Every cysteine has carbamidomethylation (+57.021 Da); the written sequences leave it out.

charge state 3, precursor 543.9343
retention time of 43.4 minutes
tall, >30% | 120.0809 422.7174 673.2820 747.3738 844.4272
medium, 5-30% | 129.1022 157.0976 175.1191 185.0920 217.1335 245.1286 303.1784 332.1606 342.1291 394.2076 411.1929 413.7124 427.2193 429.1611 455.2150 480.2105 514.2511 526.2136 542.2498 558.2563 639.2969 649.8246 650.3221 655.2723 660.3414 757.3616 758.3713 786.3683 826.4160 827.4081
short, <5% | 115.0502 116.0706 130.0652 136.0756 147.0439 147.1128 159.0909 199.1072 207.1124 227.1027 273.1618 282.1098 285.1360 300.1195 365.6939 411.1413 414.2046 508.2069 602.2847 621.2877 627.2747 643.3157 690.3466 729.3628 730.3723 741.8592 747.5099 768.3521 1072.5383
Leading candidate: FPSPEDIPSDK[+114.0429]QR
Match confidence: secure, 99%
Modifications: a diglycine remnant of ubiquitin on K11
Chemical formula: C70H108N20O25
Bonds covered: 11 of 12
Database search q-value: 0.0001
Source protein: Interferon regulatory factor 5 (Irf5, P56477)
Residues: 298-310
Taxon: Mus musculus
Residues the ladder does not order: P4-E5
Annotation: y1 (175.12) | y2 (303.18) | y3^2 (273.16) | y4 (660.34) | y5 (747.37) | y6 (844.43) | y6^2 (422.72) | y8 (1072.54) | y10^2 (649.82) | y12^2 (741.86) | b2 (245.13) | b3 (332.16) | b5 (558.26) | b6 (673.28) | b7 (786.37) | y4-17 (643.32) | y5-18 (729.36) | y6-18 (826.42) | y6-17 (827.41) | y6-18^2 (413.71) | y6-17^2 (414.20) | b6-18 (655.27) | b7-18 (768.35) | a2 (217.13) | a7 (758.37) | int PS-28 (157.10) | int PS (185.09) | int PE-28 (199.11) | int PE (227.10) | int PSD-18 (282.11) | int PSD (300.12) | int PED (342.13) | int SPED (429.16) | int PEDI (455.22) | int PSPED (526.21) | int PSPEDI (639.30) | imm. F (120.08) | y10^2+i (650.32)

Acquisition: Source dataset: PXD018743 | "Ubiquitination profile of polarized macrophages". The sample was sourced from Mus musculus. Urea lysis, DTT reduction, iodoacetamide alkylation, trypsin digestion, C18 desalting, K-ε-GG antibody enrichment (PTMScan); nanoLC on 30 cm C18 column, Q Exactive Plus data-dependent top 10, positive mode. Recorded for this sample: material: macrophages; treatment: interleukin-4; extract: K-ε-GG ubiquitin remnant peptide enrichment. Protease for the digest: trypsin. Which fragmentation method? HCD.